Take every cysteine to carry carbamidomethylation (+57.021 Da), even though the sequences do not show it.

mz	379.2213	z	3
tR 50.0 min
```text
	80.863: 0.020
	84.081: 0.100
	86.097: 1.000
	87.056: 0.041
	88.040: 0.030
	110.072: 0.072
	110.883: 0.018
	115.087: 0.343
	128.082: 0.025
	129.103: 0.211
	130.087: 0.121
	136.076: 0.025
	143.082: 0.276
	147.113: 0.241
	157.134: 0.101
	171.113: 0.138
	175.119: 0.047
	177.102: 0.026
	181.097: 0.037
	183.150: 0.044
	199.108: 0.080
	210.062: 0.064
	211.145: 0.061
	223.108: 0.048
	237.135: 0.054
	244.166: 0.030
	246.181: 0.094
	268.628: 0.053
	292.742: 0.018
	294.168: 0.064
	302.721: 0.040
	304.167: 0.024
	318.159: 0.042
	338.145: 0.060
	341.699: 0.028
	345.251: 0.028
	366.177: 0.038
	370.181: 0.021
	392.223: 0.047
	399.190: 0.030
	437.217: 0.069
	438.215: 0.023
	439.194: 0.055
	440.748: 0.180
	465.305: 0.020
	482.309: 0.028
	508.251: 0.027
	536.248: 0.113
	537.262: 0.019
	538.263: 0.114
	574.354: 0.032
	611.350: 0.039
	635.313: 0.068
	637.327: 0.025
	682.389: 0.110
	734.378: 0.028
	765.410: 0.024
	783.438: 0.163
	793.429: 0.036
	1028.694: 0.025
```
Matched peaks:
- 147.113: y1
- 246.181: y2
- 345.251: y3
- 482.309: y4
- 611.350: y5
- 682.389: y6
- 341.699: y6 2+
- 783.438: y7
- 392.223: y7 2+
- 440.748: y8 2+
- 294.168: y8 3+
- 143.082: b2
- 129.103: y1-H2O
- 130.087: y1-NH3
- 115.087: a2
- 171.113: int PT-CO
- 181.097: int PT-H2O
- 183.150: int LP-CO
- 199.108: int PT
- 211.145: int LP
- 237.135: int HV
- 338.145: int AEH
- 366.177: int EHV
- 399.190: int PTAE
- 437.217: int AEHV
- 439.194: int TAEH
- 536.248: int PTAEH
- 635.313: int PTAEHV
- 84.081: immonium K-NH3
- 86.097: immonium L/I
- 110.072: immonium H
Proposed peptides:
1. AALPTAEHVVK, 99%
Modifications: none
Protein match: Pyruvate dehydrogenase E1 component subunit beta, mitochondrial (pdhb-1, O44451)
Position in protein: 333-343
Protein's organism: Caenorhabditis elegans
Specificity: one end was not made by the enzyme
Residues the ladder does not order: none

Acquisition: Organisms in this study: Caenorhabditis elegans and Homo sapiens. Cleavage enzyme: trypsin. Acquired on Q Exactive HF with HCD.